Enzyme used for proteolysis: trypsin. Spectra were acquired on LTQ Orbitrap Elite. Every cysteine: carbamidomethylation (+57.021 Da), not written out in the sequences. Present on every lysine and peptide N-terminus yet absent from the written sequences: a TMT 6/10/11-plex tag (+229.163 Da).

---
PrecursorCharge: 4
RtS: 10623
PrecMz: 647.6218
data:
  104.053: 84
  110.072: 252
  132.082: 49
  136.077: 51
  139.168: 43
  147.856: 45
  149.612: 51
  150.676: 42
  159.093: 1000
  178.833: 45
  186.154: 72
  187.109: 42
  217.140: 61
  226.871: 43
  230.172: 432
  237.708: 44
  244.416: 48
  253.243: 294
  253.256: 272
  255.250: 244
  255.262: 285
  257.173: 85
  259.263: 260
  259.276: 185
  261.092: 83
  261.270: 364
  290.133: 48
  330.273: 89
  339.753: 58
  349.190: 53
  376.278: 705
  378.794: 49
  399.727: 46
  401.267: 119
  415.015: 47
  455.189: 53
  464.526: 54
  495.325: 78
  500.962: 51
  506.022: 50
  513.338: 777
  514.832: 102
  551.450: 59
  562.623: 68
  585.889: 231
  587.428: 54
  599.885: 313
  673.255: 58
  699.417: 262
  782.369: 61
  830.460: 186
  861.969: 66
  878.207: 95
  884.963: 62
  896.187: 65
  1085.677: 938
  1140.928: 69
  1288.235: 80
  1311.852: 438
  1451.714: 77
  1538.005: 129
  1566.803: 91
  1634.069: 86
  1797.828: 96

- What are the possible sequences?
  KVDVQGILMEWMWHK 0.99

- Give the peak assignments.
  imm M 104.053; imm H 110.072; imm W 159.093; tag ion 230.172; y2++ 257.173; internal ME 261.092; y1 376.278; b3++ 401.267; internal MWH 455.189; y2-H2O 495.325; y2 513.338; b5++ 514.832; b1 587.428; b7++ 599.885; y3 699.417; y4 830.460; y12-H2O++ 884.963; b6 1085.677; b8 1311.852